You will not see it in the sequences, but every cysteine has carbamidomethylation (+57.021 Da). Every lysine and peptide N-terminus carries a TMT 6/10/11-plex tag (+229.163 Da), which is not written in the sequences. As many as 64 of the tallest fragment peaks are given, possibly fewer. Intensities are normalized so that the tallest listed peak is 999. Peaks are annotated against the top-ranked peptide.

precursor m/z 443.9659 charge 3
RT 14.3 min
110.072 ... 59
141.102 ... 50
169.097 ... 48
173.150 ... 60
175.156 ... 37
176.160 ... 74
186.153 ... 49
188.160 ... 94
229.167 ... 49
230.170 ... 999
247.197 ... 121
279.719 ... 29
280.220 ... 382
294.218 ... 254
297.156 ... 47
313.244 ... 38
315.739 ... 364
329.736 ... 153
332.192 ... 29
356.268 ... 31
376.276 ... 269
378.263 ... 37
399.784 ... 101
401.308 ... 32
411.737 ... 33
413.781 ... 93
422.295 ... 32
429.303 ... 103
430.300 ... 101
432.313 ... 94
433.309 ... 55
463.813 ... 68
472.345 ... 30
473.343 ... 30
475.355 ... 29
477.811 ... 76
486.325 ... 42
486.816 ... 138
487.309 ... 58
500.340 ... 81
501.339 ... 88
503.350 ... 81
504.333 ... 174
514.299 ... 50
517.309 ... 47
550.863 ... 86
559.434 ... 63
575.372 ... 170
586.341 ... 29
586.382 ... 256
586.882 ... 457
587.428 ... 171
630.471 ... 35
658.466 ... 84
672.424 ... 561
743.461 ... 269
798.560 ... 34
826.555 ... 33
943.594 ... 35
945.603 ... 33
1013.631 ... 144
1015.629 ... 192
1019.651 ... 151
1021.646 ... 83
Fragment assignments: {"whole tag": 230.170, "b1^2": 294.218, "int PAAG": 297.156, "b2^2": 329.736, "y1": 376.276, "b3^2": 378.263, "b4^2": 413.781, "b6^2": 477.811, "y3-H2O": 486.325, "y3-NH3": 487.309, "y3": 504.333, "a1": 559.434, "y4": 575.372, "b1": 587.428, "a2": 630.471, "b2": 658.466, "y5": 672.424, "y6": 743.461, "a4": 798.560, "b4": 826.555}
Peptide matches: {"KAPAAGK": "65%", "KAAPAGK": "5%"}
Two adjacent residues could be the other way round.

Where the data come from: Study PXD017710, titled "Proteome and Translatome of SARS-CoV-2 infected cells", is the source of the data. Sample source (organism): Homo sapiens. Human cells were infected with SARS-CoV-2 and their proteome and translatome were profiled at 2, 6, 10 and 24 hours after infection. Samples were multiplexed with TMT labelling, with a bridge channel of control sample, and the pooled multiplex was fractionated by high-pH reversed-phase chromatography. Recorded for this sample: run type: fraction series; material: cells; fraction: 7. Digestion enzyme: trypsin. Acquisition details: instrument Q Exactive HF, fragmentation HCD.